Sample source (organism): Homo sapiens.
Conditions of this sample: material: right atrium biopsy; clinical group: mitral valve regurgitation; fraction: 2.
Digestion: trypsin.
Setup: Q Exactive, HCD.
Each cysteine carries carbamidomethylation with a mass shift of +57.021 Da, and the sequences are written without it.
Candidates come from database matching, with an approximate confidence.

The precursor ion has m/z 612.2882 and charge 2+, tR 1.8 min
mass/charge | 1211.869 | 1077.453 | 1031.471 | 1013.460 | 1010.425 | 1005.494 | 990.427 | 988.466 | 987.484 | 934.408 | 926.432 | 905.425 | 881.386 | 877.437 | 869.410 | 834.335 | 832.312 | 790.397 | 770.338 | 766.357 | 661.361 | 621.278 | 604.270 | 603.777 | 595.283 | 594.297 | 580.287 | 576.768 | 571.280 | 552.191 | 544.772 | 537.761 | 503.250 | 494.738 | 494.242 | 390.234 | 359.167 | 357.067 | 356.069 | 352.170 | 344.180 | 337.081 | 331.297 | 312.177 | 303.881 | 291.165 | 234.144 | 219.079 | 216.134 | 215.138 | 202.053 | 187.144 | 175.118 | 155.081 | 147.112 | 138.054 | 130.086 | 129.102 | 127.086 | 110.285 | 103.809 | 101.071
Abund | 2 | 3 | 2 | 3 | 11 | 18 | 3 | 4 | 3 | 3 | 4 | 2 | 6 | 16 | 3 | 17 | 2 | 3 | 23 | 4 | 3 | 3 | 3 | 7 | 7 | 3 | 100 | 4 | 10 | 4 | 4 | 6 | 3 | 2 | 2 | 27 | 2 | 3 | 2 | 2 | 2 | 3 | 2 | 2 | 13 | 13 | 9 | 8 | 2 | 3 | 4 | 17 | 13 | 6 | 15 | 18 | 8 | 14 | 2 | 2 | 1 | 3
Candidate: AM[Oxidation]QSERDVGSK
Confidence in the match: 0.99
Chemical formula: C47H82N16O20S
Calculated mass: 1222.5612 Da
Precursor error: +0.5 ppm
Intensity explained: 67%
Species: Homo sapiens
Precursor neutral mass: 1222.562 Da
Explained peaks: 580.29 -> prec-CH4SO 2+, 390.23 -> y(4), 770.34 -> b(7)-CH4SO, 1005.49 -> y(9), 834.34 -> b(7), 877.44 -> y(8), 147.11 -> y(1), 129.10 -> y(1)-H2O, 291.17 -> y(3), 234.14 -> y(2), 130.09 -> y(1)-NH3, 219.08 -> b(2), 603.78 -> prec-NH3 2+, 155.08 -> b(2)-CH4SO, 544.77 -> y(10)-CH4SO 2+, 926.43 -> b(9)-CH4SO, 988.47 -> y(9)-NH3, 576.77 -> y(10) 2+, 503.25 -> y(9) 2+, 661.36 -> y(6), 790.40 -> y(7), 1077.45 -> b(10), 990.43 -> b(9), 101.07 -> imm. Q, 869.41 -> b(8)-CH4SO, 987.48 -> y(9)-H2O, 1013.46 -> b(10)-CH4SO, 494.74 -> y(9)-NH3 2+, 216.13 -> y(2)-H2O, 494.24 -> y(9)-H2O 2+